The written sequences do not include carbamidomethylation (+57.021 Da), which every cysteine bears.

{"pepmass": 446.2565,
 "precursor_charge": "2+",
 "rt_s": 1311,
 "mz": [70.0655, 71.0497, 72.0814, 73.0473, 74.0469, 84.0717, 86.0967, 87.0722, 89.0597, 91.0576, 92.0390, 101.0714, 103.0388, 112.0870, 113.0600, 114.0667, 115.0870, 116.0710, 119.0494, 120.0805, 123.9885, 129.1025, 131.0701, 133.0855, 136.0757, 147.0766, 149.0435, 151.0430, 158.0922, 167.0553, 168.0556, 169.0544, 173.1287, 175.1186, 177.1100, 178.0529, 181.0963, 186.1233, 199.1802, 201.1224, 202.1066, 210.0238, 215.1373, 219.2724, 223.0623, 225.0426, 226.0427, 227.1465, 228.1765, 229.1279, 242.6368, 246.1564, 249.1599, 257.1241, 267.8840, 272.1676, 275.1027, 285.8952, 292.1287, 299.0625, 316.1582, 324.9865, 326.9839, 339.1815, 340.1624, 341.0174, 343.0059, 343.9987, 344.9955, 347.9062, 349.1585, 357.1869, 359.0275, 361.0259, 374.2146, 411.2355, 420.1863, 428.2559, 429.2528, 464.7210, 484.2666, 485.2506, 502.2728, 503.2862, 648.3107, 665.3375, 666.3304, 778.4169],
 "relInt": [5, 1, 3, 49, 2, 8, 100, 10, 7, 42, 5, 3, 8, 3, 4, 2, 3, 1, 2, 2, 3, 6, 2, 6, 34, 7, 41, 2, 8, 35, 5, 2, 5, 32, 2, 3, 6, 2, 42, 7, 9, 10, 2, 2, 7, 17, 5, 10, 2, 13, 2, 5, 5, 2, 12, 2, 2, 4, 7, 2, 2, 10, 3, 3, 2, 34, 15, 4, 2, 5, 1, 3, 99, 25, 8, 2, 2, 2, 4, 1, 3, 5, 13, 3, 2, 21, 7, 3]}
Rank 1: LLYQQAR
Posterior probability: 99%
Modified residues: none | Error: +1.2 ppm | Share of listed intensity explained: 33% | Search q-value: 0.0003 | Organism: Mus musculus | Measured neutral mass: 890.498 Da | Order not fixed by the main ion series: none
Annotation:
86.10  immonium L/I
101.07  immonium Q
112.09  immonium R-NH3
136.08  immonium Y
158.09  y1-NH3
175.12  y1
199.18  a2
229.13  y2-NH3
246.16  y2
357.19  y3-NH3
374.21  y3
420.19  int. YQQ
485.25  y4-NH3
502.27  y4
648.31  y5-NH3
665.34  y5
778.42  y6

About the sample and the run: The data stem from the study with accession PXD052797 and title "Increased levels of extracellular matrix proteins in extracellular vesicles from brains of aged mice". organism=Mus musculus. Hemibrains collagenase-digested, differential centrifugation, sucrose gradient ultracentrifugation (EV fraction 2); 5 µg protein SDS-PAGE, three gel fractions per lane, trypsin digestion; LC-MS/MS on Q Exactive HF-X; spectral counting. Sample details: strain: C57BL/6J; material: brain extracellular vesicles. Cleaved with trypsin.